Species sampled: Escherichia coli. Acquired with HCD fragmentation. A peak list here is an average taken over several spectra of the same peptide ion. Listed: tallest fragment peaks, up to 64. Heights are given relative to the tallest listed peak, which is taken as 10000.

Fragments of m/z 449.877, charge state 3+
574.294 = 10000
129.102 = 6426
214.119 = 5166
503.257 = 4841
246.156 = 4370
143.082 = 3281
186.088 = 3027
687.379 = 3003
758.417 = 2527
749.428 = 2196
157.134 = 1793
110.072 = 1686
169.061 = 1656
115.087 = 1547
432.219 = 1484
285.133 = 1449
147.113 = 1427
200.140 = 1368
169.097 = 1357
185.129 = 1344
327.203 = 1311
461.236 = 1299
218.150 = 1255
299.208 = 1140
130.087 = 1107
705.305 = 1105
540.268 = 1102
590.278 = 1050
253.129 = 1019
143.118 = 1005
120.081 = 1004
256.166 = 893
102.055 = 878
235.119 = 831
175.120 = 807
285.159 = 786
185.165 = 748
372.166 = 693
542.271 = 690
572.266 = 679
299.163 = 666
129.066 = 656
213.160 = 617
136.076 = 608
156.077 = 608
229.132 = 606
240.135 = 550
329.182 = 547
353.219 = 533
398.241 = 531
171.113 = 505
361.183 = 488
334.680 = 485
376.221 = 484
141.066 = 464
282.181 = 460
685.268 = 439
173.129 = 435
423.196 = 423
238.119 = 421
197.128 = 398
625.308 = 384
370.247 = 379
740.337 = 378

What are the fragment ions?
147.113 (y1 +K) | 218.150 (y2 +A) | 461.236 (y4 +NE) | 590.278 (y5 +E) | 705.305 (y6 +D) | 285.133 (b2 +FH) | 372.166 (b3 +S) | 542.271 (b5 +LG) | 129.102 (y1-H2O) | 130.087 (y1-NH3) | 200.140 (y2-H2O) | 329.182 (y3-H2O) | 572.266 (y5-H2O) | 625.308 (b6-H2O) | 740.337 (b7-H2O) | 102.055 (imm. E) | 110.072 (imm. H) | 120.081 (imm. F)

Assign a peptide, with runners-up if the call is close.
FHSLGTDENEAK, 99%

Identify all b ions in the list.
b2, b3 and b5.